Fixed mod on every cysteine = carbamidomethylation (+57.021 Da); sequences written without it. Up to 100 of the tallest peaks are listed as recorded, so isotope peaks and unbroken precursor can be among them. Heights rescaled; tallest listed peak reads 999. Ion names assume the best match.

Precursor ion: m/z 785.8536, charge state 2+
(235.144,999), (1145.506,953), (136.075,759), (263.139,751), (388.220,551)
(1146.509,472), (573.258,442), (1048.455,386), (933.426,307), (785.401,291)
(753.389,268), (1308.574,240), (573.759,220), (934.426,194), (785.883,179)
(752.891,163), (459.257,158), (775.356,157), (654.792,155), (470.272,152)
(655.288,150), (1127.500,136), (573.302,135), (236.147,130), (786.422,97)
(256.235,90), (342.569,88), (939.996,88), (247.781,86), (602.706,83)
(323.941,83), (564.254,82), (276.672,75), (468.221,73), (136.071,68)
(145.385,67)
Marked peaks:
- y4, 388.220
- y5, 459.257
- y6, 573.302
- y8, 775.356
- y10, 933.426
- y11, 1048.455
- y12, 1145.506
- y12^2, 573.258
- y13, 1308.574
- y13^2, 654.792
- b2, 263.139
- y12-H2O, 1127.500
- y12-H2O^2, 564.254
- a2, 235.144
- immonium Y, 136.075
- a2 isotope, 236.147
- y12^2 isotope, 573.759
- y13^2 isotope, 655.288
- y10 isotope, 934.426
- y12 isotope, 1146.509
Hits:
1. YVYPDGTSDNAPSGK: 99%
Chemical formula: C68H99N17O26; Monoisotopic mass: 1569.6947 Da; Mass error: -1.3 ppm; Backbone bonds with an ion: 8 of 14; From protein: Candidate beta-glycosidase Glycoside hydrolase family 16 (Fjoh_2434, A5FH59); Location: 73-87; Protein's organism: Flavobacterium johnsoniae; Observed mass: 1569.693 Da; Stretches of unproven order: Y1-V2, G6-T7, S8-D9, P12-K15

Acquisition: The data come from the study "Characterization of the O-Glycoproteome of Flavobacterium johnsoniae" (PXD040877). Organism: Flavobacterium johnsoniae UW101. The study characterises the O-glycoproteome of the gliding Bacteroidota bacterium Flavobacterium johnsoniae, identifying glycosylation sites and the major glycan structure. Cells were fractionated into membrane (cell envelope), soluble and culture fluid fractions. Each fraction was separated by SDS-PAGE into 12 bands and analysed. The sample: strain: UW101; extract: SDS-PAGE gel bands, trypsin digest. Enzymatic digestion was performed using trypsin. Mass spectrometer: Orbitrap Fusion Lumos.